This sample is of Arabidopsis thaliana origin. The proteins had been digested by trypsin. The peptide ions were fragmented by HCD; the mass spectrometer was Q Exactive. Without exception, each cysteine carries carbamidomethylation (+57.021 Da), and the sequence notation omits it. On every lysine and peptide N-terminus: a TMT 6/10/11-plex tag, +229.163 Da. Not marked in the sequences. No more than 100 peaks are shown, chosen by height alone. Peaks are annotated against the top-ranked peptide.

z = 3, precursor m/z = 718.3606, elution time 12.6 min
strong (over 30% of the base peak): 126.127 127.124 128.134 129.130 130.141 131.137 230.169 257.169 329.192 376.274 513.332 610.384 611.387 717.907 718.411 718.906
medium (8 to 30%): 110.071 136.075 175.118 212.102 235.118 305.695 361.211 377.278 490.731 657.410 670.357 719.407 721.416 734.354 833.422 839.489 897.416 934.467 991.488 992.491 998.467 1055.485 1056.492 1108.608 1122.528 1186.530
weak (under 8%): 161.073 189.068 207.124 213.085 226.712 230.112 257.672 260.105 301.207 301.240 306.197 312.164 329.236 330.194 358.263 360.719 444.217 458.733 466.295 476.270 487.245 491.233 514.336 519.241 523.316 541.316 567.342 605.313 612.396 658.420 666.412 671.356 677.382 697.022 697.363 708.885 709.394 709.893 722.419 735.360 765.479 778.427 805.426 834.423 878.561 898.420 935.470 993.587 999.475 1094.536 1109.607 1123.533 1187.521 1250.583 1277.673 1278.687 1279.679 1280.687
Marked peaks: 110.071 [imm(H)] | 126.127 [tag reporter] | 127.124 [tag reporter] | 128.134 [tag reporter] | 129.130 [tag reporter] | 130.141 [tag reporter] | 131.137 [tag reporter] | 136.075 [imm(Y)] | 161.073 [internal-GM-CO] | 189.068 [internal-GM] | 207.124 [internal-PH-CO] | 212.102 [internal-QT-H2O] | 230.112 [internal-QT] | 230.169 [cleaved tag] | 235.118 [internal-PH] | 257.169 [y2++] | 257.672 [y2++ M+1] | 260.105 [internal-MQ] | 305.695 [y3++] | 306.197 [y3++ M+1] | 358.263 [y1-H2O] | 361.211 [y4-NH3++] | 376.274 [y1] | 377.278 [y1 M+1] | 476.270 [b2] | 513.332 [y2] | 514.336 [y2 M+1] | 541.316 [b3-CH4SO] | 605.313 [b3] | 610.384 [y3] | 611.387 [y3 M+1] | 612.396 [y3 M+2] | 670.357 [b4-CH4SO] | 671.356 [b4-CH4SO M+1] | 697.022 [prec-CH4SO+++] | 697.363 [prec-CH4SO+++ M+1] | 721.416 [y4-NH3] | 722.419 [y4-NH3 M+1] | 734.354 [b4] | 735.360 [b4 M+1] | 833.422 [b5-CH4SO] | 834.423 [b5-CH4SO M+1] | 839.489 [y5] | 897.416 [b5] | 898.420 [b5 M+1] | 934.467 [b6-CH4SO] | 935.470 [b6-CH4SO M+1] | 991.488 [b7-CH4SO] | 992.491 [b7-CH4SO M+1] | 998.467 [b6] | 999.475 [b6 M+1] | 1055.485 [b7] | 1056.492 [b7 M+1] | 1122.528 [b8-CH4SO] | 1123.533 [b8-CH4SO M+1] | 1186.530 [b8] | 1187.521 [b8 M+1] | 1250.583 [b9-CH4SO]
Best candidate: M(+15.99)VEEYTGMQTQPHK
Confidence: confident
Chemical formula: C87[13C]8H151N21[15N]2O29S2 | Matched intensity: 69% | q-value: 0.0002 | Observed mass: 2152.060 Da